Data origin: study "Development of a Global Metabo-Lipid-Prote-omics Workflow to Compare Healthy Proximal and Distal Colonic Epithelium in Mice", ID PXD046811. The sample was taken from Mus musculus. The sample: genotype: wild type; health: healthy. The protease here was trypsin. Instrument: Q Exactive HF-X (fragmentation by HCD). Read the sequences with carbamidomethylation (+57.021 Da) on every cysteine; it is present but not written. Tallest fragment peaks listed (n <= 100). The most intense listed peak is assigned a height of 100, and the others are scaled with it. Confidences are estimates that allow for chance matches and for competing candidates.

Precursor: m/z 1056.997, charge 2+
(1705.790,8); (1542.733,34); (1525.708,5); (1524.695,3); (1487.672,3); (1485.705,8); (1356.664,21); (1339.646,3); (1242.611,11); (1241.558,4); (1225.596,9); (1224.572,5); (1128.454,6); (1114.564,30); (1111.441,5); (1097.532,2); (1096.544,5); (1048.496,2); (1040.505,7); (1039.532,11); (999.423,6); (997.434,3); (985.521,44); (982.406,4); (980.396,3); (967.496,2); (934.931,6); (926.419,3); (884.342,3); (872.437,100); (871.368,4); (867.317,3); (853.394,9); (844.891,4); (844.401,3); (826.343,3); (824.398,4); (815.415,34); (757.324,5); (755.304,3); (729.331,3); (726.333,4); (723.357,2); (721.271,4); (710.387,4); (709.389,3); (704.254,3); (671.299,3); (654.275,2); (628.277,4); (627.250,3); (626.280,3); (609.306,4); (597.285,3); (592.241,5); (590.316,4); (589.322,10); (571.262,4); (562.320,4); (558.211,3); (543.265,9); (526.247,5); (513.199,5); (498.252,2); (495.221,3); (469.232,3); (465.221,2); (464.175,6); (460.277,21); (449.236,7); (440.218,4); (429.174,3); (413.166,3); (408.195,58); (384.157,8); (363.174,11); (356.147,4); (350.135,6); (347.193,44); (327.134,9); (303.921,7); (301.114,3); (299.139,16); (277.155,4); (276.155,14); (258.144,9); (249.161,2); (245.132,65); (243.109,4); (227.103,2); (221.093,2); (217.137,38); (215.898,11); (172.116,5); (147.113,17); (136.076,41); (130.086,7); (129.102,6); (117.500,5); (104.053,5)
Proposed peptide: MLYYGENQELGPEEIAEK [near certain]
Modifications: none
Share of listed intensity explained: 82%
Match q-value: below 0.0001
From protein: Laminin subunit alpha-4 (Lama4, P97927)
Residues: 395-412
Measured neutral mass: 2111.979 Da
Residues the ladder does not order: M1-L2, P12-E13
What each peak is: y1 (147.113), y2 (276.155), y3 (347.193), y4 (460.277), y5 (589.322), y7 (815.415), y8 (872.437), y9 (985.521), y10 (1114.564), y11 (1242.611), y12 (1356.664), y13 (1485.705), y14 (1542.733), y15 (1705.790), y15++ (853.394), y16++ (934.931), b2 (245.132), b3 (408.195), b4 (571.262), b5 (628.277), b6 (757.324), b7 (871.368), b8 (999.423), b10 (1241.558), y1-H2O (129.102), y1-NH3 (130.086), y2-H2O (258.144), y10-H2O (1096.544), y10-NH3 (1097.532), y11-NH3 (1225.596), y12-NH3 (1339.646), y14-NH3 (1525.708), y15-H2O++ (844.401), y15-NH3++ (844.891), y16-NH3++ (926.419), b8-NH3 (982.406), b9-NH3 (1111.441), a2 (217.137), a4 (543.265), a6 (729.331), int(YG) (221.093), int(PE) (227.103), int(NQ) (243.109), int(LY-CO) (249.161), int(LY) (277.155), int(YY-CO) (299.139), int(GEN) (301.114), int(YY) (327.134), int(YGE) (350.135), int(PEE) (356.147), int(YYG) (384.157), int(GPEE) (413.166), int(GENQ) (429.174), int(LYY) (440.218), int(YGEN) (464.175), int(PEEI) (469.232), int(YYGE) (513.199), imm. M (104.053), imm. Y (136.076)